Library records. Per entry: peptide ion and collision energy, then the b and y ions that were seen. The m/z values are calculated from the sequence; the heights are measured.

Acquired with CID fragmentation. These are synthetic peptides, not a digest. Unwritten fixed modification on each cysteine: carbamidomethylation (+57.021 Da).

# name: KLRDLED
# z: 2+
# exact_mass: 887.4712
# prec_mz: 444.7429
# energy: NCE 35
m/z | 相対強度 | 帰属
----- | ----- | -----
134.045 | 3 | y1
242.186 | 5 | b2
257.161 | 5 | b4^2
263.087 | 2 | y2
313.703 | 7 | b5^2
376.171 | 10 | y3
378.224 | 100 | b6^2
398.287 | 3 | b3
513.314 | 29 | b4
626.398 | 10 | b5
647.299 | 42 | y5
755.441 | 8 | b6
760.384 | 49 | y6

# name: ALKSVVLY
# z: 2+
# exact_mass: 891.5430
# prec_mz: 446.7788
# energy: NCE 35
m/z | 相対強度 | 帰属
----- | ----- | -----
182.081 | 52 | y1
185.128 | 7 | b2
295.165 | 29 | y2
299.700 | 1 | b6^2
313.223 | 4 | b3
356.242 | 8 | b7^2
394.234 | 7 | y3
400.255 | 2 | b4
499.324 | 10 | b5
580.334 | 7 | y5
598.392 | 37 | b6
708.429 | 25 | y6
711.476 | 100 | b7

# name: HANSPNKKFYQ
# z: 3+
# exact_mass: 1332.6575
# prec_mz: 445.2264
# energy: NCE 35
m/z | 相対強度 | 帰属
----- | ----- | -----
147.076 | 34 | y1
209.103 | 30 | b2
254.119 | 2 | b5^2
293.155 | 6 | y4^2
310.140 | 16 | y2
311.141 | 7 | b6^2
323.146 | 12 | b3
357.203 | 7 | y5^2
375.188 | 3 | b7^2
410.178 | 42 | b4
414.224 | 2 | y6^2
439.236 | 45 | b8^2
457.208 | 5 | y3
462.751 | 15 | y7^2
506.267 | 7 | y8^2
507.231 | 2 | b5
512.770 | 38 | b9^2
563.288 | 27 | y9^2
585.303 | 50 | y4
594.301 | 100 | b10^2
598.807 | 46 | y10^2
621.274 | 11 | b6
713.398 | 9 | y5
749.369 | 10 | b7
827.441 | 4 | y6
877.464 | 2 | b8
924.494 | 1 | y7